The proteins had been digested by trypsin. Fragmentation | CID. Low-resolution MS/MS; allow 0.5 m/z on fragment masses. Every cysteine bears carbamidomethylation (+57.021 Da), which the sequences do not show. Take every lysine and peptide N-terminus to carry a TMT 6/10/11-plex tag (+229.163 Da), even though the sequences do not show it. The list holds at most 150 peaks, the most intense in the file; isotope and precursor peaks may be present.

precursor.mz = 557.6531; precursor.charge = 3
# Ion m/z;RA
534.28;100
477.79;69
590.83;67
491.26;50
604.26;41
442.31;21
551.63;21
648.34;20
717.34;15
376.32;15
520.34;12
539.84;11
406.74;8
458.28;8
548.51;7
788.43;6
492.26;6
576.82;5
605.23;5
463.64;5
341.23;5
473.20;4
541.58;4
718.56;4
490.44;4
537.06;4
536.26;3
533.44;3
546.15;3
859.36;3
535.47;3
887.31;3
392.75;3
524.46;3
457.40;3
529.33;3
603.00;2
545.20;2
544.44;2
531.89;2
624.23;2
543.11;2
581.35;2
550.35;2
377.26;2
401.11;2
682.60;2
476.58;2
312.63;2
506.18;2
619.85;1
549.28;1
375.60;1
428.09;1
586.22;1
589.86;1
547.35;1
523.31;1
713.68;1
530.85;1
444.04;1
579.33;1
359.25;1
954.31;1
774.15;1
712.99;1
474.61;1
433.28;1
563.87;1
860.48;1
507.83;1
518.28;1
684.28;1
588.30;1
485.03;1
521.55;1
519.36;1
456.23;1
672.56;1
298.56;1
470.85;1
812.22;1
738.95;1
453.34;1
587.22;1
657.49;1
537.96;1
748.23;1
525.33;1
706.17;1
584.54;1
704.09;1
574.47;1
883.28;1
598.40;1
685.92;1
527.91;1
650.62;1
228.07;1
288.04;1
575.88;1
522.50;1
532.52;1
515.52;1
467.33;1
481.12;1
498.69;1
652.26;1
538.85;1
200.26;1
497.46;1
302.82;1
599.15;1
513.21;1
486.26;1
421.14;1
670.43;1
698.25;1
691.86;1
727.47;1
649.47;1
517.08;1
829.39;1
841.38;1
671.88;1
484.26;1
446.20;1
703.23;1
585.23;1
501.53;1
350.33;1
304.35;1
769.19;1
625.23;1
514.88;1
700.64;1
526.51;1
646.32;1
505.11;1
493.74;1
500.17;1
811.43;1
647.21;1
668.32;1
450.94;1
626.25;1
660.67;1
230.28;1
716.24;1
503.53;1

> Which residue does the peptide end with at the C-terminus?
It is lysine (K).

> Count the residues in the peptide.
11 residues in total.

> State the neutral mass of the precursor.
It comes to 1669.937 Da, via (m/z − 1.00728) × 3.

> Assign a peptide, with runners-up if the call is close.
AWHGMAALLDK, probability 99%

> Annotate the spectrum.
- 376.32: y1
- 491.26: y2
- 604.26: y3
- 717.34: y4
- 788.43: y5
- 859.36: y6
- 524.46: y8 2+
- 624.23: b3
- 341.23: b4 2+
- 406.74: b5 2+
- 442.31: b6 2+
- 477.79: b7 2+
- 534.28: b8 2+
- 590.83: b9 2+
- 648.34: b10 2+
- 473.20: y2-H2O
- 551.63: parent-H2O 3+
- 377.26: y1 M+1
- 492.26: y2 M+1
- 605.23: y3 M+1
- 625.23: b3 M+1
- 860.48: y6 M+1

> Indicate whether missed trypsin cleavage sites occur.
The peptide contains none.